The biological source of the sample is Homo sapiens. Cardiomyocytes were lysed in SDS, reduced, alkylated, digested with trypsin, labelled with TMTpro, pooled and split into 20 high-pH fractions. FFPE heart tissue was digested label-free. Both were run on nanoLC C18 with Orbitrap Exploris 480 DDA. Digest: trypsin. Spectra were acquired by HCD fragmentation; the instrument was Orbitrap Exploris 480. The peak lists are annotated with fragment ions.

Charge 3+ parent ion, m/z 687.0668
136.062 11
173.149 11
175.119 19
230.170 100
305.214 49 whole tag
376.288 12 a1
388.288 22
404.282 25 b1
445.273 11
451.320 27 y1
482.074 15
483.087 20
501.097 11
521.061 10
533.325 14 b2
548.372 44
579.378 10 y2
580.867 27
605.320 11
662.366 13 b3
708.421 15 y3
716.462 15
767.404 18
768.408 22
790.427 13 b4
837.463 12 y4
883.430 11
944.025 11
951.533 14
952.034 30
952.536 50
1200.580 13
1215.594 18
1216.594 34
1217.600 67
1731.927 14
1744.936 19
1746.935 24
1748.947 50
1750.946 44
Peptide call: (+304.21)-VEEQK(+304.21)EEQK(+304.21) (0.90)
Modifications: a TMTpro tag on the N-terminus, a TMTpro tag on K5 and a TMTpro tag on K9; Calculated monoisotopic mass: 2058.1779 Da; Error: +0.3 ppm; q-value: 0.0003; Protein match: Cell division cycle and apoptosis regulator protein 1 (CCAR1, Q8IX12); Location: 672-680; Measured neutral mass: 2058.179 Da; Residues whose order the peaks leave open: none